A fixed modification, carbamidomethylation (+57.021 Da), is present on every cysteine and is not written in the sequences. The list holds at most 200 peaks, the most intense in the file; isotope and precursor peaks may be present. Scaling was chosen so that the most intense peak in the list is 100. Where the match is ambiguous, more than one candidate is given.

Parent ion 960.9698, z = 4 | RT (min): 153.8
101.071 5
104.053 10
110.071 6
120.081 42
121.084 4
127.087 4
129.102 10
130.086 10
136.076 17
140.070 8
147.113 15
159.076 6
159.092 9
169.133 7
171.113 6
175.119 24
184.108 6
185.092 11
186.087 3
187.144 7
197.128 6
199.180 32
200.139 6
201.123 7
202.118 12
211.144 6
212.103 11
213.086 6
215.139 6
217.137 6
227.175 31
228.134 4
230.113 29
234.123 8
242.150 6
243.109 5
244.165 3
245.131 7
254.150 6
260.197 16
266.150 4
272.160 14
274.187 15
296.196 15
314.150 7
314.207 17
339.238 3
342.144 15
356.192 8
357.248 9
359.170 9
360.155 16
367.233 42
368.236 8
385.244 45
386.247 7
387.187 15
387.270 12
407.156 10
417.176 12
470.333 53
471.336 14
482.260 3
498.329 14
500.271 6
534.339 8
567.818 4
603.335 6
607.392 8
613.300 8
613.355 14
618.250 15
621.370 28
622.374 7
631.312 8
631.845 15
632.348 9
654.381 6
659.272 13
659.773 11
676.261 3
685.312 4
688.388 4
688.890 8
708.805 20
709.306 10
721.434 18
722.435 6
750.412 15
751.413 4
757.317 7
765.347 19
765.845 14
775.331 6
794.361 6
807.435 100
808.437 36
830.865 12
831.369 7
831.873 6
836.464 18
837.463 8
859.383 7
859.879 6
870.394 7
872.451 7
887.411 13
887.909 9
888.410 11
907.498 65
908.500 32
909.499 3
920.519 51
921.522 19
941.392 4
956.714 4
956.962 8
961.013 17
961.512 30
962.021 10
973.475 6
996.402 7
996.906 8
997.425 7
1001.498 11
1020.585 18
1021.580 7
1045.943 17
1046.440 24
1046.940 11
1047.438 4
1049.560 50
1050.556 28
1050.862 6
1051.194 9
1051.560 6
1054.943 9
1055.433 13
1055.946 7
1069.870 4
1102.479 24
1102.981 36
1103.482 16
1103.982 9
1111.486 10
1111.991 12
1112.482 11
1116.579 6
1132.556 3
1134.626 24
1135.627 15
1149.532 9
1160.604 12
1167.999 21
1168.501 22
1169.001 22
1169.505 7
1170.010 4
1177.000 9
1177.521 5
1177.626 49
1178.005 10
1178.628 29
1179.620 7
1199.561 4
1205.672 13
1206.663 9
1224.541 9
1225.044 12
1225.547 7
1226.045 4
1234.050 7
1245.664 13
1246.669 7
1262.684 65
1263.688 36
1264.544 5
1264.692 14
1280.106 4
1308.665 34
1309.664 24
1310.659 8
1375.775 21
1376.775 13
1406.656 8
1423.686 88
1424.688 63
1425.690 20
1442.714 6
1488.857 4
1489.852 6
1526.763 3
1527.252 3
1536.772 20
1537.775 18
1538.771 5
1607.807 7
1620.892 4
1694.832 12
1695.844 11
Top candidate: QTFGSDGPPASYEDFSHADVIMLIGANIADNHPILK
Certainty: fairly confident, 90%
Alternatives: none
Modified residues: none | Theoretical neutral mass: 3839.8465 Da | Precursor mass error: +0.9 ppm | Share of listed intensity explained: 43% | Order taken from the database: Q1-T2, F3-V20
Peaks accounted for: a_1+ = 101.071; imm(M) = 104.053; imm(H) = 110.071; imm(F) = 120.081; imm(F) isotope = 121.084; y_1-H2O+ = 129.102; y_1-NH3+ = 130.086; imm(Y) = 136.076; y_1+ = 147.113; internal-AS = 159.076; internal-IG = 171.113; internal-AN = 186.087; y_3++ = 187.144; internal-NI-CO = 200.139; a_2+ = 202.118; internal-PI = 211.144; b_2-H2O+ = 212.103; b_2-NH3+ = 213.086; internal-IM-CO = 217.137; internal-NI = 228.134; b_2+ = 230.113; internal-IGA = 242.150; internal-GAN = 243.109; internal-IM = 245.131; y_2+ = 260.197; internal-PPA = 266.150; internal-IGAN = 356.192; b_3-H2O+ = 359.170; b_3-NH3+ = 360.155; internal-FGSD = 407.156; b_4-NH3+ = 417.176; y_4+ = 470.333; y_4+ isotope = 471.336; y_10++ = 567.818; y_11++ = 603.335; y_5+ = 607.392; b_6-H2O+ = 618.250; y_12++ = 631.845; y_12++ isotope = 632.348; b_7-NH3+ = 676.261; y_13++ = 688.388; y_6+ = 721.434; y_6+ isotope = 722.435; y_7+ = 836.464; y_7+ isotope = 837.463; y_8+ = 907.498; y_8+ isotope = 908.500; y_8+ 2nd isotope = 909.499; b_10-NH3+ = 941.392; prec-NH3++++ = 956.714; prec-NH3++++ isotope = 956.962; b_19-H2O++ = 996.402; b_19-H2O++ isotope = 996.906; y_9+ = 1020.585; y_9+ isotope = 1021.580; b_20-H2O++ = 1045.943; b_20-H2O++ isotope = 1046.440; b_20-H2O++ 2nd isotope = 1046.940; b_20-H2O++ 3rd isotope = 1047.438; b_20++ = 1054.943; b_21-H2O++ = 1102.479; b_21-NH3++ = 1102.981; b_21-NH3++ isotope = 1103.482; b_21-NH3++ 2nd isotope = 1103.982; b_21++ = 1111.486; b_21++ isotope = 1111.991; y_10+ = 1134.626; y_10+ isotope = 1135.627; b_22-H2O++ = 1167.999; b_22-H2O++ isotope = 1168.501; b_22-H2O++ 2nd isotope = 1169.001; b_22-H2O++ 3rd isotope = 1169.505; b_22++ = 1177.000; y_11+ = 1205.672; b_23-H2O++ = 1224.541; b_23-H2O++ isotope = 1225.044; b_23-H2O++ 2nd isotope = 1225.547; b_23-H2O++ 3rd isotope = 1226.045; y_12-NH3+ = 1245.664; y_12-NH3+ isotope = 1246.669; y_12+ = 1262.684; y_12+ isotope = 1263.688; y_12+ 2nd isotope = 1264.692; y_24-NH3++ = 1308.665; y_13+ = 1375.775; y_13+ isotope = 1376.775; y_14+ = 1488.857; y_14+ isotope = 1489.852
Another precursor seems to contribute: LLSAIDMQEIGESFIVR, 2+, precursor 961.01. Ions: y_1+ = 175.119; b_2+ = 227.175; y_2+ = 274.187; b_3+ = 314.207; b_4+ = 385.244; y_3+ = 387.270; b_5+ = 498.329; y_4+ = 534.339; b_6+ = 613.355; y_5+ = 621.370; y_6+ = 750.412; y_7+ = 807.435; b_8+ = 872.451; y_8+ = 920.519; b_9+ = 1001.498; y_9+ = 1049.560; y_10+ = 1177.626; y_12+ = 1423.686; y_13+ = 1536.772; y_14+ = 1607.807; y_15+ = 1694.832

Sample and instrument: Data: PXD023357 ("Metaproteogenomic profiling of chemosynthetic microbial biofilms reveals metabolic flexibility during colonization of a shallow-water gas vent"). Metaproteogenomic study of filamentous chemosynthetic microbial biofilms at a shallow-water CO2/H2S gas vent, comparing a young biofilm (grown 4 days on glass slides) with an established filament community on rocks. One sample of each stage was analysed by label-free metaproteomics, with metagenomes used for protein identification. Recorded for this sample: organism: microbial mat metagenome (Epsilon- and Gammaproteobacteria); material: filamentous microbial biofilm; setting: shallow-water marine gas vent, about 3 m depth; extract: total protein, Laemmli buffer and urea, in-gel trypsin digest; method: label-free nanoLC-MS/MS, C18, Q Exactive HF, data-dependent acquisition. enzyme=trypsin.